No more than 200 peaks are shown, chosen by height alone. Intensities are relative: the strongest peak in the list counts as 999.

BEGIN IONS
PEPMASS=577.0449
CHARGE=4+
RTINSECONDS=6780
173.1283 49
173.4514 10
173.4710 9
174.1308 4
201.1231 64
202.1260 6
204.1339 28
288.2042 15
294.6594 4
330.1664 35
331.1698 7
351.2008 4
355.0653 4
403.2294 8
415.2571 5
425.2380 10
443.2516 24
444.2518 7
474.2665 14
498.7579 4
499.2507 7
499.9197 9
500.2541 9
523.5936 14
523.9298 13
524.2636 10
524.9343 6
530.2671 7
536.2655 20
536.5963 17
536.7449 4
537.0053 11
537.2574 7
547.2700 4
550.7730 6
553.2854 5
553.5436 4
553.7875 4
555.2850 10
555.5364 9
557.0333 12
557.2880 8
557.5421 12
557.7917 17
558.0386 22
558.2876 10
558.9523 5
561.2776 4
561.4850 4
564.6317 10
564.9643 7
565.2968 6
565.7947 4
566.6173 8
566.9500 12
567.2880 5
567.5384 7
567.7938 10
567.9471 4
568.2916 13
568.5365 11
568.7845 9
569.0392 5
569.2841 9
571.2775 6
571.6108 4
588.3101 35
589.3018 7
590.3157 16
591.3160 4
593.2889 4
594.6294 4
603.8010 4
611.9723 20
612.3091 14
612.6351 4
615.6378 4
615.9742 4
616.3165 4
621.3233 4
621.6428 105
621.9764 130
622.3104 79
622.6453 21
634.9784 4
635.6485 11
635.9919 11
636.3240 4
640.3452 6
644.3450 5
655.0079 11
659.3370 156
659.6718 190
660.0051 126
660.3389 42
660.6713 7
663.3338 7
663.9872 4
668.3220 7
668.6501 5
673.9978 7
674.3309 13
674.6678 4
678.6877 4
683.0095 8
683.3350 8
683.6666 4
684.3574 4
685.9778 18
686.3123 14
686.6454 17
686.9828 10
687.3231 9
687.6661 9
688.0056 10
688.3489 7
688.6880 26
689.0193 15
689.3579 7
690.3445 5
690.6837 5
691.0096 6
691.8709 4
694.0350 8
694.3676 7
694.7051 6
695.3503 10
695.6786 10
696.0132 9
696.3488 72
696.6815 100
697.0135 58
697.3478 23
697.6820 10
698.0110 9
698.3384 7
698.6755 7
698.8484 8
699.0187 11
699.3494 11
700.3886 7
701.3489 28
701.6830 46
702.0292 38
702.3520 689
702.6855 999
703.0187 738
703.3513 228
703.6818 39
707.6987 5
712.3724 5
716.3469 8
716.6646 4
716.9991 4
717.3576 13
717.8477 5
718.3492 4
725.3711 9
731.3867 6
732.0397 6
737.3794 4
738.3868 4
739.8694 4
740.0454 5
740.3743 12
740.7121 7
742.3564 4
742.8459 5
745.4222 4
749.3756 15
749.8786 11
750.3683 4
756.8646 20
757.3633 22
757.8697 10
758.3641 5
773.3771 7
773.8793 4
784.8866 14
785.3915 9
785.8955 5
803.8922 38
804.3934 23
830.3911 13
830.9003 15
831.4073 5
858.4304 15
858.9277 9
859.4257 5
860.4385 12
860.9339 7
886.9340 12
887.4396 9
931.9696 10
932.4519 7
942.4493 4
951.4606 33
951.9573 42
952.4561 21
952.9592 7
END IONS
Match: SLELFFATSQNNREHLVDGK [high, 90%]
Molecular formula: C101H157N29O33 | Monoisotopic mass: 2304.1499 Da | Precursor mass error: +0.3 ppm | Cleavages seen: 9 of 19 | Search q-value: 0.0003 | Observed mass: 2304.150 Da | Order not fixed by the main ion series: S9-D18, G19-K20
Identified fragments: 204.1339 = y2; 698.8484 = y12^2; 749.3756 = y13^2; 499.9197 = y13^3; 784.8866 = y14^2; 523.5936 = y14^3; 858.4304 = y15^2; 931.9696 = y16^2; 621.6428 = y16^3; 659.3370 = y17^3; 702.3520 = y18^3; 740.0454 = y19^3; 555.2850 = y19^4; 201.1231 = b2; 330.1664 = b3; 443.2516 = b4; 590.3157 = b5; 737.3794 = b6; 701.3489 = b18^3; 690.3445 = y12-17^2; 740.3743 = y13-18^2; 425.2380 = b4-18; 173.1283 = a2; 415.2571 = a4; 174.1308 = a2 13C; 202.1260 = b2 13C; 331.1698 = b3 13C; 444.2518 = b4 13C; 500.2541 = y13^3 13C; 523.9298 = y14^3 13C; 524.2636 = y14^3 13C2; 555.5364 = y19^4 13C; 591.3160 = b5 13C; 621.9764 = y16^3 13C; 622.3104 = y16^3 13C2; 622.6453 = y16^3 13C3; 659.6718 = y17^3 13C; 660.0051 = y17^3 13C2; 660.3389 = y17^3 13C3; 699.3494 = y12^2 13C; 701.6830 = b18^3 13C; 702.6855 = y18^3 13C; 703.0187 = y18^3 13C2; 703.3513 = y18^3 13C3; 738.3868 = b6 13C; 749.8786 = y13^2 13C; 785.3915 = y14^2 13C; 785.8955 = y14^2 13C2; 858.9277 = y15^2 13C; 859.4257 = y15^2 13C2

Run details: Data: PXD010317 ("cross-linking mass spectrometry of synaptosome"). Derived from Mus musculus. Sample details: run type: fraction series; strain: C57BL/6; material: hippocampus; extract: synaptosome fraction; treatment: DSSO cross-linking; fraction: SCX fraction 18. Peptides were generated by digestion with trypsin. Peptides were fragmented with CID and the spectra were recorded on LTQ Orbitrap Elite.